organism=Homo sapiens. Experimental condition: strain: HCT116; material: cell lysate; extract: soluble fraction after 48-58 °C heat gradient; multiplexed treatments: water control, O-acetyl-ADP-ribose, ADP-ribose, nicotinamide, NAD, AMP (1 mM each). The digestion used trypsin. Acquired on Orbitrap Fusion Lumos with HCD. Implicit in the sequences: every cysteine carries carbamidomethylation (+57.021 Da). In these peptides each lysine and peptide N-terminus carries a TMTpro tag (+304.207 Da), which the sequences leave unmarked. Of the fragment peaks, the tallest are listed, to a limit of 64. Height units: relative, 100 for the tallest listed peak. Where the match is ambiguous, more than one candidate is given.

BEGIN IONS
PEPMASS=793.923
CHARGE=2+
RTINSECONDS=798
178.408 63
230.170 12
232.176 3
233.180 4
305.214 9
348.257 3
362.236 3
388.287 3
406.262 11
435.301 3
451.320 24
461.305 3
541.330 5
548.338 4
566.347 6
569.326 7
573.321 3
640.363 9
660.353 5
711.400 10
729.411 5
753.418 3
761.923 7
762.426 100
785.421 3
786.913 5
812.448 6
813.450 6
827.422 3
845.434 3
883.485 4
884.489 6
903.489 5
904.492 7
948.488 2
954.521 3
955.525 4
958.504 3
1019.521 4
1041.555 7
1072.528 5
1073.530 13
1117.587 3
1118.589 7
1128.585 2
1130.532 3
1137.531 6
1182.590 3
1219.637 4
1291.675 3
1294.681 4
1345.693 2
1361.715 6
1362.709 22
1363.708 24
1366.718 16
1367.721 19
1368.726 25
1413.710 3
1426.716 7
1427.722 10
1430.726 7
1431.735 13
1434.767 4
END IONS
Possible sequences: {"TYAAM[+15.9949]YDK": "90%"}
Mods: oxidation on M5 | Share of listed intensity explained: 20% | Bonds covered: 7 of 7 | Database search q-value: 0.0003 | Protein's organism: Homo sapiens | Neutral mass: 1585.831 Da | Stretches of unproven order: none
Peaks accounted for: 451.32 y(1), 406.26 b(1), 711.40 b(4), 305.21 tag ion, 640.36 b(3), 569.33 b(2), 761.92 prec-CH4SO(2+), 812.45 y(4)-CH4SO, 566.35 y(2), 729.41 y(3), 1072.53 b(7)-CH4SO, 541.33 a(2), 883.49 y(5)-CH4SO, 548.34 y(2)-H2O, 954.52 y(6)-CH4SO, 1117.59 y(7)-CH4SO